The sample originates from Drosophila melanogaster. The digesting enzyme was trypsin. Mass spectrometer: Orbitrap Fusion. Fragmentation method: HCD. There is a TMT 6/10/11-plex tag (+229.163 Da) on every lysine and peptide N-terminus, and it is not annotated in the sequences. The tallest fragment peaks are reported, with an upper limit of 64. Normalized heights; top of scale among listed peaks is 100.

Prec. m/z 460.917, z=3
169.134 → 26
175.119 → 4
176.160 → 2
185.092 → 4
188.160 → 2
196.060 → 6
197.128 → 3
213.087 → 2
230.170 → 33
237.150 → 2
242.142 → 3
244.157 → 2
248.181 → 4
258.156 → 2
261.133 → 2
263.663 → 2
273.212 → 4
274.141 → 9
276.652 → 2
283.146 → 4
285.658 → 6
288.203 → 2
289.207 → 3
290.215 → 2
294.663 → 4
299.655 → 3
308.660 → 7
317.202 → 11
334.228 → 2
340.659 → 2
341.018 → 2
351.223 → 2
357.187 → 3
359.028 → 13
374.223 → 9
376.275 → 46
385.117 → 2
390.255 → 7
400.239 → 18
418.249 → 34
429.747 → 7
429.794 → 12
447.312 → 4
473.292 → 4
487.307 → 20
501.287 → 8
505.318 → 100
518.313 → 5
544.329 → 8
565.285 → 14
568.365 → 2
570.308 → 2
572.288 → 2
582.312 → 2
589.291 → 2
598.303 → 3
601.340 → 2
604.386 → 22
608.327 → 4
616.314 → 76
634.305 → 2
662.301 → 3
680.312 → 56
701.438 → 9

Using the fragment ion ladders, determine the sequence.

Taking the precursor at m/z 460.917 with its charge of 3+, we get a neutral mass of 1379.729 Da.

y ions in order from the C-terminus, measured from water plus a proton (19.018):
y1 376.275: +357.257 = K(+229.16)
y2 505.318: +129.043 = E
y3 604.386: +99.068 = V
y4 701.438: +97.052 = P
How far from the last y ion to MH+? 679.30 = a gap (residues unknown)

b series from the N-terminal end, starting value H+ (1.007):
b1 317.202: +316.195 = S with the terminal +229.16
b2 418.249: +101.047 = T
b3 565.285: +147.036 = M(+15.99)
b4 680.312: +115.027 = D

STM(+15.99)DPVEK is the matched peptide, and its calculated mass is 1379.737 Da.

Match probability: 0.99
Ion assignments: 505.318 (y2); 616.314 (b4-CH4SO); 680.312 (b4); 376.275 (y1); 418.249 (b2); 230.170 (whole tag); 169.134 (int PV-CO); 604.386 (y3); 487.307 (y2-H2O); 400.239 (b2-H2O); 565.285 (b3); 317.202 (b1); 701.438 (y4); 501.287 (b3-CH4SO); 390.255 (a2); 185.092 (int DP-CO); 289.207 (a1); 197.128 (int PV); 662.301 (b4-H2O); 213.087 (int DP); 351.223 (y4²⁺); 244.157 (y2-H2O²⁺)